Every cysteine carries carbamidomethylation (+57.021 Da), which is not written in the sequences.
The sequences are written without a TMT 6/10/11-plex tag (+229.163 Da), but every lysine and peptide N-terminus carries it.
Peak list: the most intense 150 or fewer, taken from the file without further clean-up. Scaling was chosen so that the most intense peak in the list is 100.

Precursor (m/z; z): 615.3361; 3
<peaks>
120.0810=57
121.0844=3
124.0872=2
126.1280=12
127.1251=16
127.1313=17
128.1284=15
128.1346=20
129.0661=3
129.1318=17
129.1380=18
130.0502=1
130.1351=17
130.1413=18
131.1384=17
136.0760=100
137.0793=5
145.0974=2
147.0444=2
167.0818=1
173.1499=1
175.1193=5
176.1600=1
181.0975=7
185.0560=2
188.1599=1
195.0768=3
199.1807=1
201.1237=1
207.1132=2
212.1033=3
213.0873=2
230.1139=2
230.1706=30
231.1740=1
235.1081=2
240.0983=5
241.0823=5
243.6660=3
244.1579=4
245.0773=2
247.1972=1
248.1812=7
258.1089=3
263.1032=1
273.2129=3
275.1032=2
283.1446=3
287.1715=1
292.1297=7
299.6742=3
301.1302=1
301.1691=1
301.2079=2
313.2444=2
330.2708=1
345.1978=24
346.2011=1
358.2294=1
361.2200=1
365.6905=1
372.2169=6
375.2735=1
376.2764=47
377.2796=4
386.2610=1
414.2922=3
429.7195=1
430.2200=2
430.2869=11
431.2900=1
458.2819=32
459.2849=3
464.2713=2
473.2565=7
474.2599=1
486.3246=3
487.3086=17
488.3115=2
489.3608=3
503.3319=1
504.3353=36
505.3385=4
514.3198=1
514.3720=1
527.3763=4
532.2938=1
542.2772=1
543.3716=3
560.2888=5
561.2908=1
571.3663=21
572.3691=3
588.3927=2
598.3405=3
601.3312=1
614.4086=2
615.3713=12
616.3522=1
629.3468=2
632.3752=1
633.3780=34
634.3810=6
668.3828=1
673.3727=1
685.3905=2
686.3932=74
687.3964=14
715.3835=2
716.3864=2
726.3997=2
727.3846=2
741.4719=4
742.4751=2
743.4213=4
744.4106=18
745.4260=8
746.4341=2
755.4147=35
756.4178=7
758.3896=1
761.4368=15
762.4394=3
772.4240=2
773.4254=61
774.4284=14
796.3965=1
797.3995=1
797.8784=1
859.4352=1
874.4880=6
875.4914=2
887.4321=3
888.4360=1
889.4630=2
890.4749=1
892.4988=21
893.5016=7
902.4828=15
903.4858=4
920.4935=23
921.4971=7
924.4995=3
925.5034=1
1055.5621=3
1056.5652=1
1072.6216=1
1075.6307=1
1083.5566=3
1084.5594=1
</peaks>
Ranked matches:
#1 DIIDSFYQEQK, 99%
Modifications: only the fixed ones; Formula: C78[13C]8H132N16[15N]2O26; Calculated monoisotopic mass: 1842.9769 Da; Bond coverage: 10 of 10; From protein: Long-chain-fatty-acid--CoA ligase ACSBG1 (Acsbg1, Q99PU5); Location: 710-720; Observed mass: 1842.986 Da
Explained peaks:
imm(Y)	136.0760
b(4)	686.3932
b(5)	773.4254
imm(F)	120.0810
y(1)	376.2764
y(2)	504.3353
b(5)-H2O	755.4147
y(3)	633.3780
b(2)	458.2819
cleaved tag	230.1706
b(1)	345.1978
b(6)	920.4935
a(6)	892.4988
b(3)	571.3663
reporter ion	128.1346
y(4)-NH3	744.4106
reporter ion	130.1413
reporter ion	129.1380
reporter ion	130.1351
y(2)-NH3	487.3086
reporter ion	131.1384
reporter ion	129.1318
reporter ion	127.1313
reporter ion	127.1251
y(4)	761.4368
reporter ion	128.1284
b(6)-H2O	902.4828
b(5) isotope	774.4284
b(4) isotope	687.3964
reporter ion	126.1280
y(3)-H2O	615.3713
a(2)	430.2869
a(5)	745.4260
b(6) isotope	921.4971
b(5)-H2O isotope	756.4178
internal YQ	292.1297
a(6) isotope	893.5016
y(4)-H2O++	372.2169
y(3) isotope	634.3810
imm(Y) isotope	137.0793
internal QE-H2O	240.0983
b(6)-H2O isotope	903.4858
y(2) isotope	505.3385
y(4)-H2O	743.4213
y(1) isotope	377.2796
y(2)-NH3++	244.1579
b(7)	1083.5566
y(5)	924.4995
y(4) isotope	762.4394
a(3)	543.3716
b(3) isotope	572.3691
y(2)-H2O	486.3246
b(2) isotope	459.2849
internal QE	258.1089
a(7)	1055.5621
imm(F) isotope	121.0844
internal SF-CO	207.1132
y(2)-NH3 isotope	488.3115
internal QE-CO	230.1139
a(5) isotope	746.4341
internal SF	235.1081
cleaved tag isotope	231.1740
b(1) isotope	346.2011
a(7) isotope	1056.5652
b(7) isotope	1084.5594
b(4)-H2O	668.3828
a(2) isotope	431.2900
y(5) isotope	925.5034

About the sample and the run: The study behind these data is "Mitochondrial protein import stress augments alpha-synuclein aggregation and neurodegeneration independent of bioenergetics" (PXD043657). Species of origin: Mus musculus. The sample: material: spinal cord, Triton X-100 insoluble fraction; extract: 0.5% Triton X-100 insoluble fraction. The protease here was trypsin. The mass spectrometer used for acquisition was Orbitrap Fusion Lumos.